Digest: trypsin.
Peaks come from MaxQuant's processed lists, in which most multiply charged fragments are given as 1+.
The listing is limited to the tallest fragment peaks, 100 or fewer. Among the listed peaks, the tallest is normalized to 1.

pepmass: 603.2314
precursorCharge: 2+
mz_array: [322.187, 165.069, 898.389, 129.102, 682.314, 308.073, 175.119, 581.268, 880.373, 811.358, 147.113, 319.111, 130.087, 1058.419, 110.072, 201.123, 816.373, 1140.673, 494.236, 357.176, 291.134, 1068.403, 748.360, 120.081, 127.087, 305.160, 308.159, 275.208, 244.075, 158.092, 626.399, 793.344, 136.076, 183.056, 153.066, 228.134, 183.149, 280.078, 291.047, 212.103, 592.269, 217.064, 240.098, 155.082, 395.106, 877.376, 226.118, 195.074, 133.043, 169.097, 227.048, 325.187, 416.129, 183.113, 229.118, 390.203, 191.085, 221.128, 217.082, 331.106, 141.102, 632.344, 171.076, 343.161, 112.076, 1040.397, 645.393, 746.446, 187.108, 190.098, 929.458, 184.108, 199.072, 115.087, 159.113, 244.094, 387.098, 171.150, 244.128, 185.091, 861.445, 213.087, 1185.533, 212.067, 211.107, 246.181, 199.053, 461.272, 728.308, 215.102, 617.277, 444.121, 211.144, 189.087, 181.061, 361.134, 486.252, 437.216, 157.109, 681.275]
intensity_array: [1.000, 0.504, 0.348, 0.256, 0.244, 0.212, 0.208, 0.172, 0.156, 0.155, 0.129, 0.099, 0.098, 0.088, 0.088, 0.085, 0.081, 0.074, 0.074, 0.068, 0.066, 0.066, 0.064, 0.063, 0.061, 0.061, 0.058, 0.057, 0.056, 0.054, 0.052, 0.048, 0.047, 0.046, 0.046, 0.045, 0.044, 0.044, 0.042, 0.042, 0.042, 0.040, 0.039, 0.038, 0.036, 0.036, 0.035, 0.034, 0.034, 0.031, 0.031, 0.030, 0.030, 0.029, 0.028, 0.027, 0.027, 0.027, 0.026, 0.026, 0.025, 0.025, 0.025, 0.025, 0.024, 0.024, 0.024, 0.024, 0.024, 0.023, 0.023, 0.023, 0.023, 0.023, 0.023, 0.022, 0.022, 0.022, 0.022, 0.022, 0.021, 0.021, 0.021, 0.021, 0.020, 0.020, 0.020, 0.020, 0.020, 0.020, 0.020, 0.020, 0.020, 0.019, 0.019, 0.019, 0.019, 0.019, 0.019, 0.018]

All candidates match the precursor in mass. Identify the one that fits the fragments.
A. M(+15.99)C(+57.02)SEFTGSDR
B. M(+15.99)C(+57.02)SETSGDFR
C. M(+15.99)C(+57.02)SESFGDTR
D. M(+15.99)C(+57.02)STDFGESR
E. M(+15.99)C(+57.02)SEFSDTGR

The answer is B, M(+15.99)C(+57.02)SETSGDFR.

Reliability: 99%
Interpreted peaks: y2 322.19 | y8 898.39 | y6 682.31 | b2 308.07 | y1 175.12 | y5 581.27 | y8-H2O 880.37 | y7 811.36 | y9 1058.42 | y4 494.24 | y5++ 291.13 | imm. F 120.08 | y2-NH3 305.16 | b2-CH4SO 244.08 | y1-NH3 158.09 | y7-H2O 793.34 | a2 280.08 | b3 395.11 | imm. C(cam) 133.04 | internal SE 217.08 | b3-CH4SO 331.11 | internal TS-H2O 171.08 | internal SE-H2O 199.07 | internal TS 189.09 | internal TSGD 361.13 | y3 437.22 | y1-H2O 157.11